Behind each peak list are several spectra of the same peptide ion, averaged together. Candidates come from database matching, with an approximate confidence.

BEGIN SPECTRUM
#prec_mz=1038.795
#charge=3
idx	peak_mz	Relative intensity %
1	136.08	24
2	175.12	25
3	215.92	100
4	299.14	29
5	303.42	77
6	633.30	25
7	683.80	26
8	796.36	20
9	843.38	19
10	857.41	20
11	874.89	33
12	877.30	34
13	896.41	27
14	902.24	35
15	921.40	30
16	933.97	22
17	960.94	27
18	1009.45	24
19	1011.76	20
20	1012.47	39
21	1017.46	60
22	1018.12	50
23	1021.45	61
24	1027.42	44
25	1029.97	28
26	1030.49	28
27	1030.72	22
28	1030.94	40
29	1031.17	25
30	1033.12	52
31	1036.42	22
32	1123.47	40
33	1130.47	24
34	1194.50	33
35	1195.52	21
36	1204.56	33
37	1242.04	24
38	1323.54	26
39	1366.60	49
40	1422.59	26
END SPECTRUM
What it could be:
1. YYN[Deamidated]NDAREPKNPQTVEASDSSNPM[Oxidation]VDR: 45%
2. YYNN[Deamidated]DAREPKNPQTVEASDSSNPM[Oxidation]VDR: 40%
3. YYNNDAREPKN[Deamidated]PQTVEASDSSNPM[Oxidation]VDR: 5%
Fragment matches, assuming the first: 1017.46 -> precursor-CH4SO+++ | 1033.12 -> precursor-NH3+++ | 1366.60 -> b11 | 1027.42 -> b8 | 1123.47 -> y10 | 1030.94 -> b18-H2O++ | 874.89 -> y16++ | 1194.50 -> y11 | 921.40 -> y8 | 299.14 -> a2 | 896.41 -> b15++ | 960.94 -> b16++ | 1323.54 -> y12 | 683.80 -> b11++ | 1422.59 -> y13 | 175.12 -> y1 | 633.30 -> y5 | 136.08 -> imm. Y | 1036.42 -> y9 | 857.41 -> y8-CH4SO | 796.36 -> b13++

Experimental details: The sample originates from Escherichia coli. Fragmentation = HCD.